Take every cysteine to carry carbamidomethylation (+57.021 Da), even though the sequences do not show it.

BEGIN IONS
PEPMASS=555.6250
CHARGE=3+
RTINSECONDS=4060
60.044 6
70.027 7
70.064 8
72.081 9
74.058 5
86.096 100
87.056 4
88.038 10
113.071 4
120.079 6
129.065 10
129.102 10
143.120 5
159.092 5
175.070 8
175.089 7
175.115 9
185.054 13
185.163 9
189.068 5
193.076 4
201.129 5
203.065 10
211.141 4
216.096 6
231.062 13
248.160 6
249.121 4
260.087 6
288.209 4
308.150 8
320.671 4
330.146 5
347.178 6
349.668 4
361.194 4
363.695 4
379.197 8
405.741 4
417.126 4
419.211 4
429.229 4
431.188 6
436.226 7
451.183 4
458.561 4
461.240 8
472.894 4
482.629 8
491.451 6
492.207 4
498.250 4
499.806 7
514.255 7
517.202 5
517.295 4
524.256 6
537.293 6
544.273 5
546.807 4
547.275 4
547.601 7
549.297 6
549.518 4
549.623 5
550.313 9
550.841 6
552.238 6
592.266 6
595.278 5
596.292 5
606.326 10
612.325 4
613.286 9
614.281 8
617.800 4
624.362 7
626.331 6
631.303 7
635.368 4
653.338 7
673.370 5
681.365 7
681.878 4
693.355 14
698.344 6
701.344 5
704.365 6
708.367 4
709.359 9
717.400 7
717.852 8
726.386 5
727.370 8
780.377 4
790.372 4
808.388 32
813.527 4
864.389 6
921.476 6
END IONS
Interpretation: TNNTLSIIDSGIGMTK
Match confidence: secure, 99%
Runners-up: none in contention
Theoretical neutral mass: 1663.8451 Da | Mass error: +4.9 ppm | Intensity explained: 42% | Bond coverage: 13 of 15 | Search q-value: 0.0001 | Measured neutral mass: 1663.853 Da
Matched peaks: imm S = 60.044 | imm L/I = 86.096 | imm N = 87.056 | imm D = 88.038 | y1-H2O = 129.102 | b2 = 216.096 | y2 = 248.160 | internal DSG = 260.087 | b3 = 330.146 | y7++ = 347.178 | y3-H2O = 361.194 | y3 = 379.197 | b4 = 431.188 | y4 = 436.226 | y9++ = 461.240 | b5 = 544.273 | y5 = 549.297 | precursor-H2O+++ = 549.623 | y6 = 606.326 | b6-H2O = 613.286 | b6-NH3 = 614.281 | b6 = 631.303 | y7 = 693.355 | b7-H2O = 726.386 | b7-NH3 = 727.370 | y8-H2O = 790.372 | y8 = 808.388 | y9 = 921.476

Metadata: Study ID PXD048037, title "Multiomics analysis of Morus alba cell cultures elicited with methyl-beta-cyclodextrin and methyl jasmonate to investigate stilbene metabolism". The sample was obtained from Morus alba. Morus alba cell suspension cultures were elicited with methyl-beta-cyclodextrin plus methyl jasmonate to study stilbene biosynthesis. Elicited and control cultures were sampled over a time course, and label-free proteomics was run at 24, 48 and 72 hours alongside RNA-seq used to reannotate the genome. Recorded for this sample: material: suspension culture cells; extract: total protein, phenol extraction, tryptic digest. The protease used was trypsin. Acquisition details: instrument 6550 iFunnel Q-TOF LC/MS, fragmentation CID.